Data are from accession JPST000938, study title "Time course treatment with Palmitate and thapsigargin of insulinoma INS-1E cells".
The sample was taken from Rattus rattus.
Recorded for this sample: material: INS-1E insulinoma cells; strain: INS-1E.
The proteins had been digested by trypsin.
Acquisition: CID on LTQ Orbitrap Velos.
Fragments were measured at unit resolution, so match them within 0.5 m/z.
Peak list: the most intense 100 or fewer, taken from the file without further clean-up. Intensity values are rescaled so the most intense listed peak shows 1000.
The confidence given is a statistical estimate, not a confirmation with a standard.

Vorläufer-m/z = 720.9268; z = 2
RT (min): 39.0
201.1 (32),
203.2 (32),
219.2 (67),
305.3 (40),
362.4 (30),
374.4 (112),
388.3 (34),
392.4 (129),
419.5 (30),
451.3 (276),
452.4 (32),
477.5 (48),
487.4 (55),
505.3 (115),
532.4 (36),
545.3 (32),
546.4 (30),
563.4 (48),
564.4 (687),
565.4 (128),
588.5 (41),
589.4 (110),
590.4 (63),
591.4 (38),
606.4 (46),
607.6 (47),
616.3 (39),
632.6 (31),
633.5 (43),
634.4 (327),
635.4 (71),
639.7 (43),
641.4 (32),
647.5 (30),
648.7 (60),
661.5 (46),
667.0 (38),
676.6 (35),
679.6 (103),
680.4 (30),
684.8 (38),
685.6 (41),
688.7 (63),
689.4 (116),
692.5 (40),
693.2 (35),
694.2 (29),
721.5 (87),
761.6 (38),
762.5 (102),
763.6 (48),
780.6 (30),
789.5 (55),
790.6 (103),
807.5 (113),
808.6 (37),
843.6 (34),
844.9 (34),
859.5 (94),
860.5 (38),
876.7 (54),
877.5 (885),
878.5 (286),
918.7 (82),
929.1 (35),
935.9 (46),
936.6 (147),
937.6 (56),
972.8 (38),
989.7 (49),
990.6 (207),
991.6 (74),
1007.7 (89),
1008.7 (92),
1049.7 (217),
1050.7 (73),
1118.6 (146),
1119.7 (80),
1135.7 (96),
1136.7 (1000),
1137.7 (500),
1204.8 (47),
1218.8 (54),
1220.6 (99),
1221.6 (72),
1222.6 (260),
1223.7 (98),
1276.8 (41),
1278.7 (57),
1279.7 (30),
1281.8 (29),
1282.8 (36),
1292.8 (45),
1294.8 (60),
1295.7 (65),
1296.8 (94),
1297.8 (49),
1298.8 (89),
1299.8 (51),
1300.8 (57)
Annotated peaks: 392.4 = b(1)+, 451.3 = y(1)+, 452.4 = y(1)+ 13C, 477.5 = a(2)+, 487.4 = b(2)-H2O+, 505.3 = b(2)+, 564.4 = y(2)+, 565.4 = y(2)+ 13C, 606.4 = a(3)+, 616.3 = b(3)-H2O+, 634.4 = b(3)+, 635.4 = b(3)+ 13C, 661.5 = y(3)-H2O+, 679.6 = y(3)+, 680.4 = y(3)+ 13C, 762.5 = b(4)+, 763.6 = b(4)+ 13C, 789.5 = y(4)-H2O+, 790.6 = y(4)-NH3+, 807.5 = y(4)+, 808.6 = y(4)+ 13C, 859.5 = b(5)-H2O+, 877.5 = b(5)+, 878.5 = b(5)+ 13C, 936.6 = y(5)+, 937.6 = y(5)+ 13C, 990.6 = b(6)+, 991.6 = b(6)+ 13C, 1049.7 = y(6)+, 1050.7 = y(6)+ 13C
ID: (+304.21)-SLEQDLK(+304.21) (confidence 0.99)
Modified residues: an iTRAQ 8-plex tag on the N-terminus and an iTRAQ 8-plex tag on K7
Formula: C49[13C]14H109N15[15N]2O20
Matched intensity: 46%
Backbone bonds with an ion: 6 of 6
Observed mass: 1439.839 Da
Order not fixed by the main ion series: none